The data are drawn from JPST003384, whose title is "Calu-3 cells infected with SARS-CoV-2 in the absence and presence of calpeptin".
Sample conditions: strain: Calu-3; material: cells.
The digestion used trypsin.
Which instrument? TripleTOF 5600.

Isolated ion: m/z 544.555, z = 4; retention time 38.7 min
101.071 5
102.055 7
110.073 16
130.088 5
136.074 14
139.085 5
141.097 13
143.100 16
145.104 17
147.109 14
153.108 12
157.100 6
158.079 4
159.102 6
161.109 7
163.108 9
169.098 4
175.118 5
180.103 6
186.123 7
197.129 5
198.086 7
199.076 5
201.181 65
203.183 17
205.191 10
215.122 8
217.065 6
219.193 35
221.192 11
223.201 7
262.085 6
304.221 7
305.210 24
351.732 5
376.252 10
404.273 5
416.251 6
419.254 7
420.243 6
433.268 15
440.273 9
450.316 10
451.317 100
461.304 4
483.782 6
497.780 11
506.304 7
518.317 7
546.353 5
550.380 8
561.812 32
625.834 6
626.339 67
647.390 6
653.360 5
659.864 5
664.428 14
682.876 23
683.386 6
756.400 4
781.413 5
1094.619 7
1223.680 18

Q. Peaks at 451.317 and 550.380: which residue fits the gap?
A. The gap equals 99.063 and corresponds to valine (V), which has a residue mass of 99.068.

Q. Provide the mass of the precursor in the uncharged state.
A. Neutral mass = 4 × (m/z − 1.00728) = 2174.191 Da.

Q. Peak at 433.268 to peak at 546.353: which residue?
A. They sit 113.085 apart, and that matches leucine or isoleucine (L/I) (residue mass 113.084).

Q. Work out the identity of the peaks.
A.
- Q immonium, 101.071
- E immonium, 102.055
- Y immonium, 136.074
- whole tag, 305.210
- b3^2, 351.732
- b4^2, 416.251
- b1, 433.268
- y1, 451.317
- b5^2, 497.780
- b2, 546.353
- y2, 550.380
- b6^2, 561.812
- b7^2, 626.339
- y3, 664.428
- b8^2, 682.876
- b9^2, 756.400

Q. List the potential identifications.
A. [iTRAQ8plex]-QLREYQELM[Oxidation]NVK[iTRAQ8plex]
Certainty: confident

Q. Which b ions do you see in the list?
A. b1, b2, b3, b4, b5, b6, b7, b8 and b9.

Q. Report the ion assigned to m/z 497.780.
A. The annotation at m/z 497.780 is b5^2, which stands for the first 5 residues (QLREY), charge 2+.

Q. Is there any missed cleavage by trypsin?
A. Yes: after R3 (1 in all).

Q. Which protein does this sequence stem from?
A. Keratin, type II cytoskeletal 8 (KRT8, P05787), residues 370 to 381.